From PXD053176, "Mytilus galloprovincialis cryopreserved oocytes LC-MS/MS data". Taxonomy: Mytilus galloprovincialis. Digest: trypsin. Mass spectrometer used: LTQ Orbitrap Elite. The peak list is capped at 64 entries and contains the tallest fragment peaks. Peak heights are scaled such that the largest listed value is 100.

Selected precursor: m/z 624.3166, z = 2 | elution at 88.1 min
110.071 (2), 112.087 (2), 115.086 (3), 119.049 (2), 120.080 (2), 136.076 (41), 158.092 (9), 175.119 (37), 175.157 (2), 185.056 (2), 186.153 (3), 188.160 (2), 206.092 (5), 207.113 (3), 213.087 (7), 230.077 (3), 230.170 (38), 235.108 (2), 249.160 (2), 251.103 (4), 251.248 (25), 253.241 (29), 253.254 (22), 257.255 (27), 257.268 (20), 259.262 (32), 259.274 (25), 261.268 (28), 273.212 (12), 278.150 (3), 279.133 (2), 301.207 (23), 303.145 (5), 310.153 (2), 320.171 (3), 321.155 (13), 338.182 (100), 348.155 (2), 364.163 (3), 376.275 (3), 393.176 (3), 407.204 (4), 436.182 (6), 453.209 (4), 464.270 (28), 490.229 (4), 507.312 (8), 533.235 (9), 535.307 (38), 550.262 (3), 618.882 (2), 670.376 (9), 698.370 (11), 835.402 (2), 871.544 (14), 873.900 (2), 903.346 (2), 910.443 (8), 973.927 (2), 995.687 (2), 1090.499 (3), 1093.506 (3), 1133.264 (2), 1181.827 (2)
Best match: (tmt)-AYAYPN(deam)YR, 99%
Mods: a TMT 6/10/11-plex tag on the N-terminus and deamidation on N6; Chemical formula: C56[13C]4H83N12[15N]O16; Theoretical neutral mass: 1246.6185 Da; Share of listed intensity explained: 57%; Protein's organism: Mytilus galloprovincialis
Fragment ions: 175.119: y1, 338.182: y2, 453.209: y3, 550.262: y4, 301.207: b1, 464.270: b2, 535.307: b3, 698.370: b4, 910.443: b6, 158.092: y1-NH3, 320.171: y2-H2O, 321.155: y2-NH3, 436.182: y3-NH3, 533.235: y4-NH3, 273.212: a1, 507.312: a3, 670.376: a4, 207.113: int. YA-CO, 213.087: int. PN(deam), 235.108: int. YA, 112.087: imm. R-NH3, 136.076: imm. Y, 230.170: intact tag